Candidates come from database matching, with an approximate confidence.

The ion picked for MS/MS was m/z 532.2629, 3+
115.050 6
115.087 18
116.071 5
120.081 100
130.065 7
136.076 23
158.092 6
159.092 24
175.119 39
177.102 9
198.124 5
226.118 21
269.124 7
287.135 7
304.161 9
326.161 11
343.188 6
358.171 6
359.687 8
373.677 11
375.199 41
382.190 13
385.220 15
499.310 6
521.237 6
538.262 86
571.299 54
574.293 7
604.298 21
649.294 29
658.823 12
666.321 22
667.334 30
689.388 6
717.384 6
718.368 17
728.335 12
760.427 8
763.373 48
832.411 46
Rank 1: GGFWRIDPQYAER, probability 99%
Calculated monoisotopic mass: 1593.7688 Da
Precursor mass error: -1.2 ppm
Intensity explained: 87%
Neutral mass: 1593.767 Da
Residues the ladder does not order: none
Labelled peaks:
- 120.08: immonium F
- 538.26: y4
- 571.30: int WRID
- 763.37: y6
- 832.41: b7
- 375.20: y3
- 175.12: y1
- 667.33: y10^2
- 649.29: y5-17
- 159.09: immonium W
- 136.08: immonium Y
- 666.32: y5
- 604.30: b5
- 226.12: int PQ
- 385.22: int RID
- 382.19: y6^2
- 658.82: y10-17^2
- 373.68: y6-17^2
- 304.16: y2
- 574.29: y9^2
- 287.14: y2-17
- 343.19: int WR
- 521.24: y4-17
- 717.38: b6
- 115.05: b2
- 358.17: y3-17
- 689.39: a6
- 158.09: y1-17
- 198.12: int PQ-28

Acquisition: Recorded for this sample: run type: standard. These are HCD spectra. These are synthetic peptides, not a digest.